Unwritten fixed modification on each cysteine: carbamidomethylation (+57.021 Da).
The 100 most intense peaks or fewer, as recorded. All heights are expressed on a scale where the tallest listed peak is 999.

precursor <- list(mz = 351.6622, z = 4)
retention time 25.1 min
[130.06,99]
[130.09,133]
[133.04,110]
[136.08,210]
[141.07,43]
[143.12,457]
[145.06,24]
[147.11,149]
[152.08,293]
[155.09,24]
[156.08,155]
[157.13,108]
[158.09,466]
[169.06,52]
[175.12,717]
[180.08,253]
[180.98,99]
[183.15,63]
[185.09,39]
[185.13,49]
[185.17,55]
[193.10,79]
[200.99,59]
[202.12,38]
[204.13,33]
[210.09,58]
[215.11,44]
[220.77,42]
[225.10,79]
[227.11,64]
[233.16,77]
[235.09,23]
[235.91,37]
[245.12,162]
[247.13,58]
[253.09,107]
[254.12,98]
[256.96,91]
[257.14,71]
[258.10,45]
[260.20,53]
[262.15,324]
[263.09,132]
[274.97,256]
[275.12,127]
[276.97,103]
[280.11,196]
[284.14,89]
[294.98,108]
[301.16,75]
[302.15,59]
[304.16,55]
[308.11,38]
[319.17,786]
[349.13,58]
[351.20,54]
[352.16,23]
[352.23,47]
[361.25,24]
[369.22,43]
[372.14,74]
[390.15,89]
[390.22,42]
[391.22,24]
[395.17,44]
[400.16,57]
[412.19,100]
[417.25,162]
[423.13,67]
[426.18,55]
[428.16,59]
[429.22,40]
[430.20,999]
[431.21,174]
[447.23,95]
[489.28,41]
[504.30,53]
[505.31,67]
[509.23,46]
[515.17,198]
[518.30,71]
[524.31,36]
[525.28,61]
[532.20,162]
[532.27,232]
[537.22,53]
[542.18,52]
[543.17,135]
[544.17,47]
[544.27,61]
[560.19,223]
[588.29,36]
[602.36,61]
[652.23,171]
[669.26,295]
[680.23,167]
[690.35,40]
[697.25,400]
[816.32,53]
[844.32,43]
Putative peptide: CFDHHFLQGSR (very high, 99%)
Modifications: only the fixed ones | Elemental formula: C61H86N20O17S | Mass error: -0.3 ppm | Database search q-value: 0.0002 | Neutral mass: 1402.620 Da | Residues the ladder does not order: C1-F2
Annotation:
a1 133.04
int(GS) 145.06
y1-NH3 158.09
y1 175.12
y4-H2O(2+) 215.11
int(DH-CO) 225.10
y2-NH3 245.12
int(HH-CO) 247.13
int(DH) 253.09
y2 262.15
int(HH) 275.12
a2 280.11
y3-H2O 301.16
y3-NH3 302.15
b2 308.11
y3 319.17
b5(2+) 349.13
int(DHH) 390.15
int(FDH) 400.16
b3 423.13
y4-H2O 429.22
y4-NH3 430.20
y4-NH3+i 431.21
y4 447.23
a4 532.20
int(FDHH) 537.22
b4-H2O 542.18
b4 560.19
a5 669.26
y6-NH3 690.35
b5 697.25
a6 816.32
b6 844.32

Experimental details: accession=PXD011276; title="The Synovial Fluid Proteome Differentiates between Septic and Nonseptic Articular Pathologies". Species: Equus caballus. Conditions of this sample: material: synovial fluid; health: osteoarthritis; extract: ProteoMiner low-abundance protein enrichment, on-bead tryptic digest. Digestion protease: trypsin. Instrument for these spectra: Q Exactive.